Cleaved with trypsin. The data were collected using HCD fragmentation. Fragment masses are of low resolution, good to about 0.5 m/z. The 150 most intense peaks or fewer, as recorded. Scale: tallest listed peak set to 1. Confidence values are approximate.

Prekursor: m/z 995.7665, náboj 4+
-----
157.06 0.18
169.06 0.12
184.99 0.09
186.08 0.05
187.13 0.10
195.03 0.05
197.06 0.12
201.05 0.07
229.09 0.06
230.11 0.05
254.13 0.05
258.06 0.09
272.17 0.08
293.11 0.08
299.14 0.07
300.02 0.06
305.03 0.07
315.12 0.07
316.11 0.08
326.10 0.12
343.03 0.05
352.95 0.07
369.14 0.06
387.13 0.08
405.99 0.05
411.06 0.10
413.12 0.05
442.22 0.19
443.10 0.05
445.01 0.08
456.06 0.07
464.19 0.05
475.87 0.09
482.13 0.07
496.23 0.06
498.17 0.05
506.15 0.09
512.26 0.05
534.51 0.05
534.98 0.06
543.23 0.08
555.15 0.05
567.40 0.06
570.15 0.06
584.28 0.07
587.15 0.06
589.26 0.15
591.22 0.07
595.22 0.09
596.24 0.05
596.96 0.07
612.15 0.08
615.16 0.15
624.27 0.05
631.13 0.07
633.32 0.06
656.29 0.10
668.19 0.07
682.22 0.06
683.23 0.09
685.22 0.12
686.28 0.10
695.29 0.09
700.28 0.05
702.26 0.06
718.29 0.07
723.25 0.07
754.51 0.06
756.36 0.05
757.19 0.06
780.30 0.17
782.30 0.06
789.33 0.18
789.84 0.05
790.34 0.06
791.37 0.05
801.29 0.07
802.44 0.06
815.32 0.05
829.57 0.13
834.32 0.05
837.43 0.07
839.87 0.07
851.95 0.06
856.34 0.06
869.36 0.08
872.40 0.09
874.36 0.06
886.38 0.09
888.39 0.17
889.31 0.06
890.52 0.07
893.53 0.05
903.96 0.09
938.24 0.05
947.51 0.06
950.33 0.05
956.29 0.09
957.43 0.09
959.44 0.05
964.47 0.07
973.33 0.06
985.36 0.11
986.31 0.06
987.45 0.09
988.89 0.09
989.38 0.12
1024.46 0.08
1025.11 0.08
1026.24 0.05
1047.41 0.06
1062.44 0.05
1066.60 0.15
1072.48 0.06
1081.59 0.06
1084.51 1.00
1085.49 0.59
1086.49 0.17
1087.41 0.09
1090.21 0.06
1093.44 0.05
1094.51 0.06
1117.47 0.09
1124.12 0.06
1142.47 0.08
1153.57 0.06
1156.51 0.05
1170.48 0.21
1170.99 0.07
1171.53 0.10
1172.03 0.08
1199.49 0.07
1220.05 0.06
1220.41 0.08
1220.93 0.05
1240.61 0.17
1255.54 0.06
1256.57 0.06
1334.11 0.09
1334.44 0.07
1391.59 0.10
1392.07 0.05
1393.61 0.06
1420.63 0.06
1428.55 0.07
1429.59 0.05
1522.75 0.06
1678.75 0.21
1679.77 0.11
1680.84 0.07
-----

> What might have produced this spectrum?
AISNNEADAVTLDGGLVYEAGLKPNNLK[Formyl]PVVAEFHGTK (probable)

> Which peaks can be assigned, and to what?
y3 at 305.03; y4 at 442.22; y5 at 589.26; y6 at 718.29; y7 at 789.33; y8 at 888.39; y9 at 987.45; y10 at 1084.51; y11 at 1240.61; y15 at 1678.75; y16^2+ at 903.96; y19^2+ at 1024.46; y21^2+ at 1170.48; y25^2+ at 1334.11; y26^2+ at 1391.59; b2 at 184.99; b3 at 272.17; b8 at 815.32; b9 at 886.38; b10 at 985.36; b12 at 1199.49; b15 at 1428.55; y10-H2O at 1066.60; b3-H2O at 254.13; b4-NH3 at 369.14; b7-H2O at 682.22; b7-NH3 at 683.23; a2 at 157.06; y4 isotope at 443.10; y8 isotope at 889.31; b10 isotope at 986.31; y10 isotope at 1085.49; b15 isotope at 1429.59; y15 isotope at 1679.77

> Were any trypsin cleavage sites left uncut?
Missed sites: 0.